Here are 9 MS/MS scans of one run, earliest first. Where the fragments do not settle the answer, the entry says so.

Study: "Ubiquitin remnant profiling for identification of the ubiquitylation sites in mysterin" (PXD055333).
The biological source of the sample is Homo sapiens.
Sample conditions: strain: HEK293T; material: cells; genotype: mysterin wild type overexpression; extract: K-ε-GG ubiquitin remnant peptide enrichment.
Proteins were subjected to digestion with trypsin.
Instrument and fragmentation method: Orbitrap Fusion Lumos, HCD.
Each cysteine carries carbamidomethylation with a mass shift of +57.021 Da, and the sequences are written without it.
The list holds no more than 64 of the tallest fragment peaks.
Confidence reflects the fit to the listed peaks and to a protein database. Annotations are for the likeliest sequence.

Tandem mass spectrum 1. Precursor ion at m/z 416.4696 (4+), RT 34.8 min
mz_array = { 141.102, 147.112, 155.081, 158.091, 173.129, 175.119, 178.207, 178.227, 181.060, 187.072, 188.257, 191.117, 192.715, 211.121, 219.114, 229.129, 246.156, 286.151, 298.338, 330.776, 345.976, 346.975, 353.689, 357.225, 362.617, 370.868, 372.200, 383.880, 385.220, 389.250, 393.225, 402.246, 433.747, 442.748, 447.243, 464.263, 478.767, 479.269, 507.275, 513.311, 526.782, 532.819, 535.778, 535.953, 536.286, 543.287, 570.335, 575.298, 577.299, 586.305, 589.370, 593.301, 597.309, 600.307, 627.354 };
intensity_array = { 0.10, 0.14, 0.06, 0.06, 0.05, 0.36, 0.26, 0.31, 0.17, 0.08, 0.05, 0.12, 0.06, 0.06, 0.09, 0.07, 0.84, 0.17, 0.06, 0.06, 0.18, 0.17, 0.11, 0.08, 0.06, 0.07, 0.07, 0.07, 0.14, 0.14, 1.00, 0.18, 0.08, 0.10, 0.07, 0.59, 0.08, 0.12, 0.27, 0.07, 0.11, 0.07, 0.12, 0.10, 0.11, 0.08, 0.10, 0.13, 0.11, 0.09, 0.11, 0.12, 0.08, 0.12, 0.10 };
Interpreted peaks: y1 175.12; y2 246.16; y3 393.23; y4 464.26; y5 593.30; b2 286.15; b3 385.22; b4 627.35; b6²⁺ 442.75; b7²⁺ 507.28; b8²⁺ 535.78; b9²⁺ 600.31; y1-NH3 158.09; y2-NH3 229.13; y4-NH3 447.24; y5-H2O 575.30; b6-H2O²⁺ 433.75; b8-H2O²⁺ 526.78; a3 357.23; EG internal 187.07; AF-CO internal 191.12; AF internal 219.11
Putative peptide: REVK[GG]KEEGEAFAR
Probability: 60%
Other contenders: REVKK[GG]EEGEAFAR (prob. 35%)
These differ only in where the modification sits.

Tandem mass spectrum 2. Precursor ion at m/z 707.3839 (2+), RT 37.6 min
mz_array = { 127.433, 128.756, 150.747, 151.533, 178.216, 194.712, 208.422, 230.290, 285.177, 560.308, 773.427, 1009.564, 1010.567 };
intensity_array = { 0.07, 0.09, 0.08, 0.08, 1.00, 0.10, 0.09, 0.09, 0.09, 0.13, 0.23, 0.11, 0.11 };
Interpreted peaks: y5 773.43; y7 1009.56; y8-H2O²⁺ 560.31; y7+i 1010.57
Putative peptide: IYQHVINK[GG]ER
Probability: 60%

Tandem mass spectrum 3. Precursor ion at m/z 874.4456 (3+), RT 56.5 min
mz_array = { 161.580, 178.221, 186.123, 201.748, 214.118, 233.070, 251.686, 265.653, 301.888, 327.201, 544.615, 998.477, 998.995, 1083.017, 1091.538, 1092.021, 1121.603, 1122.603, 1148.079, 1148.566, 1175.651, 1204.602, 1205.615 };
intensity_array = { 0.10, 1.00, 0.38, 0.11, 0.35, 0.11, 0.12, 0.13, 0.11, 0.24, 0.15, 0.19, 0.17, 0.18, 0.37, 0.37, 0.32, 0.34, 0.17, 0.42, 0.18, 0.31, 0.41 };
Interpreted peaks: y9 1121.60; y17²⁺ 998.48; y20²⁺ 1204.60; b2 214.12; b3 327.20; y18-NH3²⁺ 1083.02; a2 186.12; y9+i 1122.60
Putative peptide: NVIIWGNHSSTQYPDVNHAK[GG]VK
Probability: 50%
Other contenders: NVIIWGNHSSTQYPDVNHAKVK[GG] (prob. 10%)
These differ only in where the modification sits.

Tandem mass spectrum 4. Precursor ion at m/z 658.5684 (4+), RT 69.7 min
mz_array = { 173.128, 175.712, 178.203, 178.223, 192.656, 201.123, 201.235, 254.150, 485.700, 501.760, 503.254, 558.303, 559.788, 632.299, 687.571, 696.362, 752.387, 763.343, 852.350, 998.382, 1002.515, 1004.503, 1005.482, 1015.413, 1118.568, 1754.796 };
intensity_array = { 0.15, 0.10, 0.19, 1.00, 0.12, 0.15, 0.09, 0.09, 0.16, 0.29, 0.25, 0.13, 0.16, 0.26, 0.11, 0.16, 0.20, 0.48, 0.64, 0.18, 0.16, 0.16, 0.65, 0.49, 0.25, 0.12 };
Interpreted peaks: y4 503.25; y5 632.30; y6 763.34; y7 1005.48; y8 1118.57; y8²⁺ 559.79; y12²⁺ 752.39; b7 852.35; b8 1015.41; b8-NH3 998.38; SL-CO internal 173.13; SL internal 201.12
Putative peptide: LHQEDNDYINASLIK[GG]MEEAQR
Probability: 90%

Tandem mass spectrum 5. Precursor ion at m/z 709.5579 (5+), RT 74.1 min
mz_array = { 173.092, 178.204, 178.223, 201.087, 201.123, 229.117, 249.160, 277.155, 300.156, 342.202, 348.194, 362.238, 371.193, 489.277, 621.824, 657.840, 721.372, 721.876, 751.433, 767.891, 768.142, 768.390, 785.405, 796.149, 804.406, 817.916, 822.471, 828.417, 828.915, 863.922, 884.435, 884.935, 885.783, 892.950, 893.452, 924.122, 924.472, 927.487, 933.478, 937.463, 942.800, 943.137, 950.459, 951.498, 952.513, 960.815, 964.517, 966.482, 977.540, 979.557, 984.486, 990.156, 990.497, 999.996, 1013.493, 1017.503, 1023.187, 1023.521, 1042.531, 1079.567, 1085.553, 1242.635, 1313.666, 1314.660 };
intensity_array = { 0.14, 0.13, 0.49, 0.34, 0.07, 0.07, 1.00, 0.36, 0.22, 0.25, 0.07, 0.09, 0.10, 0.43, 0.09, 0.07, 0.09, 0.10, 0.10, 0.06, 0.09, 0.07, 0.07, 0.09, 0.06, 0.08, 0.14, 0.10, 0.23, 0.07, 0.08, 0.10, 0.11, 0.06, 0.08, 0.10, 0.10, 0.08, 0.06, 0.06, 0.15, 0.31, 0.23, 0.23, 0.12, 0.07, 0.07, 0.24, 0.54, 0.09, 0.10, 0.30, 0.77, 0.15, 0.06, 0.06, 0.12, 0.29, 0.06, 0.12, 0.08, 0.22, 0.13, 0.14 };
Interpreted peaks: y3 362.24; y6 751.43; y7 822.47; y8 951.50; y9 1079.57; y10 1242.64; y10²⁺ 621.82; y11 1313.67; y12²⁺ 721.37; y13²⁺ 785.41; y14²⁺ 828.92; y15²⁺ 892.95; y16²⁺ 950.46; y17²⁺ 1000.00; y24³⁺ 942.80; y25³⁺ 966.48; y26³⁺ 990.16; y27³⁺ 1023.19; b2 277.16; b3 348.19; y15-NH3²⁺ 884.44; a2 249.16; AEV internal 300.16; AEVA internal 371.19; y12²⁺+i 721.88; y15-NH3²⁺+i 884.94; y15²⁺+i 893.45; y24³⁺+i 943.14; y26³⁺+i 990.50; y27³⁺+i 1023.52; y11+i 1314.66
Putative peptide: YLAEVAAGDDK[GG]KGIVDQSQQAYQEAFEISKK
Probability: 55%
Other contenders: YLAEVAAGDDKK[GG]GIVDQSQQAYQEAFEISKK (prob. 45%)
These differ only in where the modification sits.

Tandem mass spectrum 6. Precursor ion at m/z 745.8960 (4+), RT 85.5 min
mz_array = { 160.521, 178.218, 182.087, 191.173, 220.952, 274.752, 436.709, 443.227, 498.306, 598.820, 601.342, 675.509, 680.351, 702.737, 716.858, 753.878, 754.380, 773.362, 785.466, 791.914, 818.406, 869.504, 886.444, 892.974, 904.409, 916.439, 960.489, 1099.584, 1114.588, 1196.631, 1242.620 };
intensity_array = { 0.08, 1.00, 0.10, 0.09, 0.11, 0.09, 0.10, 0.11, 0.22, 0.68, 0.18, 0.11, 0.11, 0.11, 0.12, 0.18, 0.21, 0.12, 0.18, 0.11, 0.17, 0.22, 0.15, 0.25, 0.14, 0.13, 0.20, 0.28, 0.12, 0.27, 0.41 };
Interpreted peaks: y7 818.41; y10 1099.58; y11 1196.63; y11²⁺ 598.82; b8 869.50; b16²⁺ 892.97; b14-H2O²⁺ 791.91
Putative peptide: KINELTGIK[GG]ESDTGLAPPALWDLAADK
Probability: 45%
Other contenders: K[GG]INELTGIKESDTGLAPPALWDLAADK (prob. 15%)
These differ only in where the modification sits.

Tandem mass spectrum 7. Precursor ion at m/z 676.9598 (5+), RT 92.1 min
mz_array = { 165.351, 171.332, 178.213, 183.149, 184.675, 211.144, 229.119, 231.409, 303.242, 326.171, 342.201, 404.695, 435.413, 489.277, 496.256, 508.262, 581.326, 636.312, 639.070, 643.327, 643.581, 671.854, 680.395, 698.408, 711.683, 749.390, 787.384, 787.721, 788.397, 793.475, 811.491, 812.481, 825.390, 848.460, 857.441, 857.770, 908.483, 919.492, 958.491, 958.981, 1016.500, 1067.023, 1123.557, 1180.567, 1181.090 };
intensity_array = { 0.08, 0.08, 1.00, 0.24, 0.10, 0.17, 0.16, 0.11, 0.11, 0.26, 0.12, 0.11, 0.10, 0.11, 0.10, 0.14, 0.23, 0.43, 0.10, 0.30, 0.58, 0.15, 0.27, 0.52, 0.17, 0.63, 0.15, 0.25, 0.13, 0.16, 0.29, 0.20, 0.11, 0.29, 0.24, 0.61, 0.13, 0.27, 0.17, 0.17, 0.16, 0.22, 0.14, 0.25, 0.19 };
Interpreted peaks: y5 636.31; y6 749.39; y7 848.46; y8 919.49; y9²⁺ 581.33; y17²⁺ 958.49; y21²⁺ 1180.57; y21³⁺ 787.38; y23³⁺ 857.44; b6 698.41; b7 811.49; b6-H2O 680.40; b7-H2O 793.48; PLD internal 326.17; DIL internal 342.20; y21³⁺+i 787.72; y23³⁺+i 857.77
Putative peptide: EKDILVLPLDLTDTGSHEAATK[GG]AVLQEFGR
Probability: 90%

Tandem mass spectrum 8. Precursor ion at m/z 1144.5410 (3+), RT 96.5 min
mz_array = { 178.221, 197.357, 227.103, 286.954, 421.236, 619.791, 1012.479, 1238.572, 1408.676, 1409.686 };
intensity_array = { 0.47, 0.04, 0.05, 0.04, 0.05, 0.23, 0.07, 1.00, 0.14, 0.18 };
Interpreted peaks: y8 1012.48; y10 1238.57; y10²⁺ 619.79; y12 1408.68; PE internal 227.10; y12+i 1409.69
Putative peptide: VSDYEMK[GG]LMDLDVEQLGIPEQEYSCVVK
Probability: 60%

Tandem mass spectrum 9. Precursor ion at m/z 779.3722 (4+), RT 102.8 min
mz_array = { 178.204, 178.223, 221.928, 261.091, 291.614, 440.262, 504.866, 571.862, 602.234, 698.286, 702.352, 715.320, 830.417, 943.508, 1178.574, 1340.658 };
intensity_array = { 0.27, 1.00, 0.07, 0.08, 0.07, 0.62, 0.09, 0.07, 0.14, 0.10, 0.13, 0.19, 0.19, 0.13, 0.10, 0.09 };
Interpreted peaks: y4 440.26; y6 702.35; y7 830.42; y8 943.51; y11 1340.66; b6 602.23; b7 715.32; b7-NH3 698.29; ME internal 261.09
Putative peptide: CGNQAAIMELDDTLK[GG]YSFLQFDPAPR
Probability: 90%